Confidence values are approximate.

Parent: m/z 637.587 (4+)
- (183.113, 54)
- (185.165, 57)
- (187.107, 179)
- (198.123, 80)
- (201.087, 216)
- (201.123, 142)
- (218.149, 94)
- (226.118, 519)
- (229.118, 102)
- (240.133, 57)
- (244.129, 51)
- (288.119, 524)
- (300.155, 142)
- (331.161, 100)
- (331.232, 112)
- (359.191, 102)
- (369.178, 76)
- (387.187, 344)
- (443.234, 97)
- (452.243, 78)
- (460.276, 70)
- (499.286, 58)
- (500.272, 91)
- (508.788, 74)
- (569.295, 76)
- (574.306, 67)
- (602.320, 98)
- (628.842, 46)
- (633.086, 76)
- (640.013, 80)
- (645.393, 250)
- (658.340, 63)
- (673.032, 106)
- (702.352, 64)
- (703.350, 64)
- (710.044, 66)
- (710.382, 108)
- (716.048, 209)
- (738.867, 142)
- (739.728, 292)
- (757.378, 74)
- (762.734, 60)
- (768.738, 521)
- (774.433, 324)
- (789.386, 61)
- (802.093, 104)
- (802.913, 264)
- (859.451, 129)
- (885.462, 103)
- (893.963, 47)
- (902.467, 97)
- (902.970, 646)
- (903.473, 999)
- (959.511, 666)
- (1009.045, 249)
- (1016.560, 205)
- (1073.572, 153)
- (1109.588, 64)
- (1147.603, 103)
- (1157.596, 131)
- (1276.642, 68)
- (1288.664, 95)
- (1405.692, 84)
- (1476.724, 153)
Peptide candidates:
#1 GSVSAEVISLKAEEMIEEGKELAK (prob. 0.99)
Mods: none; Molecular formula: C109H187N27O40S; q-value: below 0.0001; From protein: Transaldolase (tal, P19669); Taxon: Bacillus subtilis; Measured neutral mass: 2546.319 Da; Order not shown by the fragments: G1-V3, G19-K20, A23-K24
Matched peaks: y2 at 218.15, y3 at 331.23, y4 at 460.28, y6 at 645.39, y7 at 774.43, y8 at 903.47, y8(2+) at 452.24, y9 at 1016.56, y9(2+) at 508.79, y10 at 1147.60, y10(2+) at 574.31, y11 at 1276.64, y12 at 1405.69, y12(2+) at 703.35, y13 at 1476.72, y13(2+) at 738.87, y14(2+) at 802.91, y15(2+) at 859.45, y16(2+) at 902.97, y16(3+) at 602.32, y17(2+) at 959.51, y17(3+) at 640.01, y18(2+) at 1009.05, y18(3+) at 673.03, y19(2+) at 1073.57, y19(3+) at 716.05, y20(3+) at 739.73, y21(3+) at 768.74, b3 at 244.13, b4 at 331.16, y2-NH3 at 201.12, y8-H2O at 885.46, y8-H2O(2+) at 443.23, y9-NH3(2+) at 500.27, y16-H2O(2+) at 893.96, b3-H2O at 226.12, b15-H2O(2+) at 757.38, precursor-H2O(4+) at 633.09, int(SV) at 187.11, int(AE) at 201.09, int(EV) at 229.12, int(SAE) at 288.12, int(AEV) at 300.16, int(VSAE) at 387.19

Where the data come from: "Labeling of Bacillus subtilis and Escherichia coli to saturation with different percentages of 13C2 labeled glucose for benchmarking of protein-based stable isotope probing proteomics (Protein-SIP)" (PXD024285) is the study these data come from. Organisms in this study: Escherichia coli and Bacillus subtilis subsp. subtilis 6051-HGW. Digest: trypsin. Instrument: Q Exactive Plus, HCD.